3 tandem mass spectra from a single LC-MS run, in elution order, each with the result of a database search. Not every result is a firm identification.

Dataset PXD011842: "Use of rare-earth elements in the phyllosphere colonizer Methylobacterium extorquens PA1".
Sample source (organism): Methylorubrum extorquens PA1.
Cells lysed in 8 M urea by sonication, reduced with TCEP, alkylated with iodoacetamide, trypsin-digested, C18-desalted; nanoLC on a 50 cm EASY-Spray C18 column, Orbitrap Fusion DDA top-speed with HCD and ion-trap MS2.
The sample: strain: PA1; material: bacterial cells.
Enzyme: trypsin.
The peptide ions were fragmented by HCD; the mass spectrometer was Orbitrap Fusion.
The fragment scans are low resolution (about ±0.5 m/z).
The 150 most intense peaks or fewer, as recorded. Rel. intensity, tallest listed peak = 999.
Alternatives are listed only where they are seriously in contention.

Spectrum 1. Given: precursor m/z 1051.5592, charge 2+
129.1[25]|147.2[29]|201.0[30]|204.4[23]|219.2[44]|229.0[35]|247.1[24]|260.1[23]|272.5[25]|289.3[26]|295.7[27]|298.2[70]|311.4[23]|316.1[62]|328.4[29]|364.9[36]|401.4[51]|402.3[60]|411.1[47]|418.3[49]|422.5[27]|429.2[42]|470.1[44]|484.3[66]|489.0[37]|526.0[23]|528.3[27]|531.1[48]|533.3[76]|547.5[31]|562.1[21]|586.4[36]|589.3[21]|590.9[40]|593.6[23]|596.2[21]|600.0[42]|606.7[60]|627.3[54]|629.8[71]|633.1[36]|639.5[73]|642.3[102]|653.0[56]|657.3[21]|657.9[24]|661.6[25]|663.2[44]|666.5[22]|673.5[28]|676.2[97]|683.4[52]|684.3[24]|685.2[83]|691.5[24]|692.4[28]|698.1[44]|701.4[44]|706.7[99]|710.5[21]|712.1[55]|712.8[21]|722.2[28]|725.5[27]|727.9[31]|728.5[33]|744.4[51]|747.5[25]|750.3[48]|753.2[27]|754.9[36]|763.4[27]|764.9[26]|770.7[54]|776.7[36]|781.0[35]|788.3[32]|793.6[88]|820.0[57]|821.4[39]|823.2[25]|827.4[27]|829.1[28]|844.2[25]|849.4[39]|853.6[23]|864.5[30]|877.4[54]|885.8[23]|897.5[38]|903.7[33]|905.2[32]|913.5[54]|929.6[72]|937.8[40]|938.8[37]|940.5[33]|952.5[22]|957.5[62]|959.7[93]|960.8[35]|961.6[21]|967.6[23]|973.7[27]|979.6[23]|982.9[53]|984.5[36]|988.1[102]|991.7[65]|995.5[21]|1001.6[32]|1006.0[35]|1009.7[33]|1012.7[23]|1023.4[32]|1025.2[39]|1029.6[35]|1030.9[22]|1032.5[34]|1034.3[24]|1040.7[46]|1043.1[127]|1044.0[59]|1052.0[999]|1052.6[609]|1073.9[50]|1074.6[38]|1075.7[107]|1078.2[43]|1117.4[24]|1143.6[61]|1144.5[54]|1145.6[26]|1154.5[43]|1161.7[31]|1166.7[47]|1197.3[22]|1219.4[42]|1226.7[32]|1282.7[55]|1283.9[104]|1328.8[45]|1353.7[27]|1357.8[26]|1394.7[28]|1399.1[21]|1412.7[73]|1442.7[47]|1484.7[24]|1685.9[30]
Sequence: TTLLYVEHAN(+0.98)GQIKDGTLK, probability 85%
Modifications: deamidation on N10
Molecular formula: C93H152N24O31
Bond coverage: 13 of 18
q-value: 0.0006
Neutral mass: 2101.104 Da
Fragment ions: 706.7 y13^2, 959.7 y9, 533.3 y5, 298.2 b3-H2O, 957.5 b8, 316.1 b3, 1143.6 b10, 1282.7 y12, 1144.5 b10 isotope, 418.3 y4, 1328.8 b12, 429.2 b4, 1074.6 y10, 960.8 y9 isotope, 147.2 y1, 673.5 b6-H2O, 129.1 y1-H2O, 661.6 y6, 691.5 b6, 260.1 y2

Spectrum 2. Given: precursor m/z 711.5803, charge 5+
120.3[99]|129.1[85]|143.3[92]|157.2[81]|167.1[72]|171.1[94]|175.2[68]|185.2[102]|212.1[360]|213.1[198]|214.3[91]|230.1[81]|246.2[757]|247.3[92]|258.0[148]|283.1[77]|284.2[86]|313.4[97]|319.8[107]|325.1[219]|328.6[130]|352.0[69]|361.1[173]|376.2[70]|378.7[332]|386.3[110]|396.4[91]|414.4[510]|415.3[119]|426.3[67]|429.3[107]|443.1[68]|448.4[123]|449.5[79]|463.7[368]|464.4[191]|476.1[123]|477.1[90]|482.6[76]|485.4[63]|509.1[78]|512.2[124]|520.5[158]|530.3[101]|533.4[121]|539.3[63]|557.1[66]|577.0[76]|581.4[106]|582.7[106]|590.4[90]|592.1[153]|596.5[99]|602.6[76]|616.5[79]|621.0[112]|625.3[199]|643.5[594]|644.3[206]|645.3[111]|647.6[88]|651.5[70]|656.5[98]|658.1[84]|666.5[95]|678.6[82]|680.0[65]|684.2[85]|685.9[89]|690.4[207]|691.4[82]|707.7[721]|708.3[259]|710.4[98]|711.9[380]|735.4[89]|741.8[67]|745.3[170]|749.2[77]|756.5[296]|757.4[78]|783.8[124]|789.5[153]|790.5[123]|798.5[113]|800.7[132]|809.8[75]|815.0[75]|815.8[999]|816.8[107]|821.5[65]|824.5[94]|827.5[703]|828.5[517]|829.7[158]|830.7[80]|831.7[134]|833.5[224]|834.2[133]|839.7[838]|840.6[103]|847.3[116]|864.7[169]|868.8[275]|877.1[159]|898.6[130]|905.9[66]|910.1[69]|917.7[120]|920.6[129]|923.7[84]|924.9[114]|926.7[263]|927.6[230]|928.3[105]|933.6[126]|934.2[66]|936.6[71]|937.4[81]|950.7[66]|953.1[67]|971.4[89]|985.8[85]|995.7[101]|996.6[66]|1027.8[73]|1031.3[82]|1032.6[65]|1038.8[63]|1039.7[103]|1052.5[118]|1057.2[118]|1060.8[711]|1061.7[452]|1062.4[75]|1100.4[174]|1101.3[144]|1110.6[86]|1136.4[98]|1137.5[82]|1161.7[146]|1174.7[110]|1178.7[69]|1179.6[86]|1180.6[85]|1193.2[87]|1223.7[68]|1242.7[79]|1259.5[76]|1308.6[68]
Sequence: HGFTSLLAVIAPNLPC(+57.02)KPNTLMFNKVTIN(+0.98)DAR, probability 98%
Modifications: carbamidomethylation on C16 and deamidation on N29
Molecular formula: C159H257N43O45S2
Bond coverage: 14 of 31
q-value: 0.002
Neutral mass: 3552.865 Da
Fragment ions: 815.8 y21^3, 246.2 y2, 1060.8 y18^2, 827.5 b8, 643.5 b6, 414.4 b8^2, 463.7 b9^2, 378.7 b7^2, 756.5 b7, 926.7 b9, 690.4 y6, 644.3 b6 isotope, 520.5 b10^2, 789.5 y7, 898.6 a9, 917.7 y8, 1039.7 b10, 530.3 b5, 120.3 imm(F), 691.4 y6 isotope, 157.2 y1-H2O, 757.4 b7 isotope, 167.1 a2, 1178.7 y10, 175.2 y1

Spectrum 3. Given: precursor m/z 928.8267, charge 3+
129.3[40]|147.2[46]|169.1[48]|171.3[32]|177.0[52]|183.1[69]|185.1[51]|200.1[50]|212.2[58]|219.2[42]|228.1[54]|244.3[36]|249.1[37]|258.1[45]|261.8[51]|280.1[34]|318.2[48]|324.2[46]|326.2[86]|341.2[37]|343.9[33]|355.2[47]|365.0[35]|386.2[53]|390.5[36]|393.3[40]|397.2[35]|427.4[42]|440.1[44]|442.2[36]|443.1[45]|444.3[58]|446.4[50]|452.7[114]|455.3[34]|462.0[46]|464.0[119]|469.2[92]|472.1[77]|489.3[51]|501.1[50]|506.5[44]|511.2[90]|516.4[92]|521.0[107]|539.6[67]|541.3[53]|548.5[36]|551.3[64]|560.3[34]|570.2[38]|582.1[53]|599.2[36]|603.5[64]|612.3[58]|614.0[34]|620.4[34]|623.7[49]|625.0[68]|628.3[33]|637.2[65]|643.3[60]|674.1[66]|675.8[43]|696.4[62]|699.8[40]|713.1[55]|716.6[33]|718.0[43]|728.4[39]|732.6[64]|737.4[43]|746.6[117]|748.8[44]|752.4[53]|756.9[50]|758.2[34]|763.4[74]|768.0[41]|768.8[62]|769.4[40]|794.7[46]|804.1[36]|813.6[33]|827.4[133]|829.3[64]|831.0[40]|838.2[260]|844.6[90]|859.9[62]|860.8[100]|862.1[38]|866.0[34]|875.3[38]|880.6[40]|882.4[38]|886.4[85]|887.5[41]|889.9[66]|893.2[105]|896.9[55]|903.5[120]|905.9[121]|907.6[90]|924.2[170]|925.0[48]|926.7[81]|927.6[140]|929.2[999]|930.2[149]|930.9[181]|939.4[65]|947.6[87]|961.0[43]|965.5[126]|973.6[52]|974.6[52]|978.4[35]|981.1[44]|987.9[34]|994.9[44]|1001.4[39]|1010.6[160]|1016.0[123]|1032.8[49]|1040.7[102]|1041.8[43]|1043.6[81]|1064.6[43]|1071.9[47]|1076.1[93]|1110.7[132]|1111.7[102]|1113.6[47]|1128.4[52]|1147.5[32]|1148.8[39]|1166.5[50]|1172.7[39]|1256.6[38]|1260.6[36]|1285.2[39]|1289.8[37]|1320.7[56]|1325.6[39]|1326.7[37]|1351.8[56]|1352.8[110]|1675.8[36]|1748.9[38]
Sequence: HGFTSLLAVIAPNLPC(+57.02)KPNTLMFN(+0.98)K, probability 55%
Neutral mass: 2783.458 Da
Fragment ions: 838.2 y14^2, 827.4 b8, 1110.7 b11, 965.5 y8, 1016.0 b19^2, 464.0 b9^2, 1111.7 b11 isotope, 926.7 b9, 732.6 y12^2, 643.3 b6, 1128.4 y20^2, 1071.9 y19^2, 324.2 b3-H2O, 147.2 y1, 737.4 y6-NH3, 718.0 b14^2